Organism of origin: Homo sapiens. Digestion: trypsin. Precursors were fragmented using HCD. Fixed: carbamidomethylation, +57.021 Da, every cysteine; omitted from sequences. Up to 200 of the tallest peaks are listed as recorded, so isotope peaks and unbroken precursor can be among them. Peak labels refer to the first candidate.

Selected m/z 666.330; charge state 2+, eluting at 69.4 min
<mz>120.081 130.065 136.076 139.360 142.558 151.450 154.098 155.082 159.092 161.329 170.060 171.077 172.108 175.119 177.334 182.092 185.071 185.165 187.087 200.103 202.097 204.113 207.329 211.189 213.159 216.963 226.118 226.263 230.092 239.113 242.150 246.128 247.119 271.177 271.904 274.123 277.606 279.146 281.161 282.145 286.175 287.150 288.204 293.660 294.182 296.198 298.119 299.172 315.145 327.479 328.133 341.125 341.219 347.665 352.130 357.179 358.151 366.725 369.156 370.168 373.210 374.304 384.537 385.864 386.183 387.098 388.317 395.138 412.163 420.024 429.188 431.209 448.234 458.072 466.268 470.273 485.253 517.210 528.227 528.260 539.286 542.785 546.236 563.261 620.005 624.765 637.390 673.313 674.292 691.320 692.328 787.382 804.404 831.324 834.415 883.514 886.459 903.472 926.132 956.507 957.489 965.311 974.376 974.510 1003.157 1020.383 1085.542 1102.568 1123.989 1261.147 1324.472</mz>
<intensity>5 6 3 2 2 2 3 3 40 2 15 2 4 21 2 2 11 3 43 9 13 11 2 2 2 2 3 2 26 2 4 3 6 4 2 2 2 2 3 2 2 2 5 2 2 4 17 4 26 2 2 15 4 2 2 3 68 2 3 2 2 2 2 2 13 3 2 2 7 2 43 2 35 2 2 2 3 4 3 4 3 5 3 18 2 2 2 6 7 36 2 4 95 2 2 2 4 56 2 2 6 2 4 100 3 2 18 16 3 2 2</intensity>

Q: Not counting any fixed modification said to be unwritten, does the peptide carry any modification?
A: Yes. What should be reported: carbamylation on the N-terminus.

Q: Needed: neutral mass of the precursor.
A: 1330.645 Da, obtained as 2 × (m/z − 1.00728).

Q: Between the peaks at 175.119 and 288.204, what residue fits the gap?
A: Gap of 113.085 observed, consistent with residue mass 113.084 for leucine or isoleucine (L/I).

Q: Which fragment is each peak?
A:
* 175.119 = y1
* 288.204 = y2
* 448.234 = y3
* 563.261 = y4
* 691.320 = y5
* 804.404 = y6
* 903.472 = y7
* 974.510 = y8
* 1102.568 = y9
* 230.092 = b1
* 358.151 = b2
* 429.188 = b3
* 528.260 = b4
* 271.177 = y2-NH3
* 431.209 = y3-NH3
* 546.236 = y4-NH3
* 673.313 = y5-H2O
* 674.292 = y5-NH3
* 787.382 = y6-NH3
* 956.507 = y8-H2O
* 957.489 = y8-NH3
* 1085.542 = y9-NH3
* 542.785 = y9-H2O(2+)
* 341.125 = b2-NH3
* 412.163 = b3-NH3
* 202.097 = a1
* 172.108 = internal QA-CO
* 185.165 = internal VL-CO
* 200.103 = internal QA
* 213.159 = internal VL
* 242.150 = internal LQ
* 246.128 = internal CI-CO
* 274.123 = internal CI
* 299.172 = internal QAV
* 341.219 = internal VLQ
* 357.179 = internal LQD
* 517.210 = internal LQDC
* 159.092 = imm W
* 692.328 = y5 13C

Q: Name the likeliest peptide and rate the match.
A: (carb)-WQAVLQDCIR [almost certain, 99%]

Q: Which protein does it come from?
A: Protein Niban 2 (NIBAN2, Q96TA1), residues 183 to 192.

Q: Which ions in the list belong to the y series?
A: y1, y2, y3, y4, y5, y6, y7, y8 and y9.